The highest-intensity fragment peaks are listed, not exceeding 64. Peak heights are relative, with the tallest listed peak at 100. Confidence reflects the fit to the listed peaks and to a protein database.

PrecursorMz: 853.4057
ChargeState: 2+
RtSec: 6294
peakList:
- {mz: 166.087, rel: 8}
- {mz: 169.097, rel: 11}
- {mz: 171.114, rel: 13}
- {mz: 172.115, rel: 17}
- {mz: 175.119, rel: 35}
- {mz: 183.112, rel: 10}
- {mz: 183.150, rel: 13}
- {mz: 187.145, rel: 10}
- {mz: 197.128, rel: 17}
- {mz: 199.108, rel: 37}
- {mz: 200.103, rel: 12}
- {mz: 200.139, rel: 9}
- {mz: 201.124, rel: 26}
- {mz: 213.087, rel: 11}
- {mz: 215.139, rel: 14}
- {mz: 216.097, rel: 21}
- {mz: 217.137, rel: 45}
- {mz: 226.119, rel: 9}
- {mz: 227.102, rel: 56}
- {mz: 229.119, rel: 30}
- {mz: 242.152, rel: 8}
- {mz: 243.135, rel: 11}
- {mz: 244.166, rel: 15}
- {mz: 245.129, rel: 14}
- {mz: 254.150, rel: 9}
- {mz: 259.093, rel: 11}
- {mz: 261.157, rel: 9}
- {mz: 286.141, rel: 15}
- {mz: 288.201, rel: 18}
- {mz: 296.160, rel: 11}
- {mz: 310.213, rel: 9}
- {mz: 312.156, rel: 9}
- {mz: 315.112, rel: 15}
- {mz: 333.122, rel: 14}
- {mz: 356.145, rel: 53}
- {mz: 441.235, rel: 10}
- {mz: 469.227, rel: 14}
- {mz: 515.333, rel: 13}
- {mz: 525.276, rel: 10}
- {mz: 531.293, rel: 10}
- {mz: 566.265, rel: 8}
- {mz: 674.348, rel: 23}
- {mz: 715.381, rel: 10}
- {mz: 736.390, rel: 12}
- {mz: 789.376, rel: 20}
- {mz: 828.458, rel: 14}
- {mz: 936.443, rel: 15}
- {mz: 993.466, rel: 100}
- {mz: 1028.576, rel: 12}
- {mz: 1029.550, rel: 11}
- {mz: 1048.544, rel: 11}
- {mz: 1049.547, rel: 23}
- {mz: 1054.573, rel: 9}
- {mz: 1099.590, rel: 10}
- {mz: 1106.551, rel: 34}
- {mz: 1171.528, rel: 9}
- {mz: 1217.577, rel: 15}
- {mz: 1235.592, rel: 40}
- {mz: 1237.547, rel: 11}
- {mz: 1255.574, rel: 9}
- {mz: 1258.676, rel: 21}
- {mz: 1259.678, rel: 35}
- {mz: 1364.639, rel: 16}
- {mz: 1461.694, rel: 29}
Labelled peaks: 175.119: y1 +R, 288.201: y2 +L, 674.348: y6, 789.376: y7 +D, 936.443: y8 +F, 993.466: y9 +G, 1106.551: y10 +I, 1235.592: y11 +E, 1364.639: y12 +E, 1461.694: y13 +P, 245.129: b2 +MI, 1217.577: y11-H2O, 217.137: a2, 356.145: int PEE, 469.227: int IPEE
Possible sequences:
- MIPEEIGFDAEGELR (prob. 0.99)
Mods: none
Calculated monoisotopic mass: 1704.8029 Da
Cleavages seen: 10 of 14
From protein: Acetylornithine deacetylase/succinyl-diaminopimelate desuccinylase related protein (Rmet_3442, Q1LHR2)
Residues: 293-307
Taxon: Cupriavidus metallidurans
Precursor neutral mass: 1704.797 Da
Residues the ladder does not order: M1-I2, A10-E13

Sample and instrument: Species of origin: Cupriavidus metallidurans CH34. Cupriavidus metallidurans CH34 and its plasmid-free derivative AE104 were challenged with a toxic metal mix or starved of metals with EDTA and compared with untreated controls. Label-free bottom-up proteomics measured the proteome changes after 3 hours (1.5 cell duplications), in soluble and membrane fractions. Recorded for this sample: medium: Tris-buffered mineral salt medium with sodium gluconate. Enzyme: trypsin. Peptides were fragmented with HCD and the spectra were recorded on Orbitrap Exploris 480.